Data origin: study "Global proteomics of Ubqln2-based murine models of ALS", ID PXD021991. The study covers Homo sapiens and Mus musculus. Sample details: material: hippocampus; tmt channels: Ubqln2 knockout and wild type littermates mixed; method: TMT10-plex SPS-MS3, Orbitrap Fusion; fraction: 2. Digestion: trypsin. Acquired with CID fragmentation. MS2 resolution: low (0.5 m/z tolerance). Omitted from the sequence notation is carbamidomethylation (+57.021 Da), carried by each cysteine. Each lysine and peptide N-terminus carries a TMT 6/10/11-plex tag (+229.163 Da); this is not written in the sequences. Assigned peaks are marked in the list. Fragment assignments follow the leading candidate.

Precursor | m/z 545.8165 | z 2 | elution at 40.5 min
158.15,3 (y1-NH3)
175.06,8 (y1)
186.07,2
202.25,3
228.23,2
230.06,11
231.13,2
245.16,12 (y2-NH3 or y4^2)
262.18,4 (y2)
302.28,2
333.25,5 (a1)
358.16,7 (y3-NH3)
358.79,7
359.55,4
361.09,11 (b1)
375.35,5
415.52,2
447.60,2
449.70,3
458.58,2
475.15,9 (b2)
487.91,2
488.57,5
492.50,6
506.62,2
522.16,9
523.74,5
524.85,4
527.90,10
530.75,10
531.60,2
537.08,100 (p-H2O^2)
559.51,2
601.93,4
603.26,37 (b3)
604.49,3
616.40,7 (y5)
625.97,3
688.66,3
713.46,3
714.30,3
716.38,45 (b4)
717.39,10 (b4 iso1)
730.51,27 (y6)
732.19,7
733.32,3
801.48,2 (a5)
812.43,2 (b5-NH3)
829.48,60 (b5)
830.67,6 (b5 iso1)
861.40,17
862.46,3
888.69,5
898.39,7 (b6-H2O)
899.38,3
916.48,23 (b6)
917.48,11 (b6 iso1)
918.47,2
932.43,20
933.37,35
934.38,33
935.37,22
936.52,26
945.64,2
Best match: MNQLLSR, probability 99%
PTMs: only the fixed ones
Chemical formula: C43[13C]4H84N13[15N]O13S
Calculated monoisotopic mass: 1089.6168 Da
Precursor mass error: +1.6 ppm
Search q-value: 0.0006
Precursor neutral mass: 1089.618 Da
Stretches of unproven order: none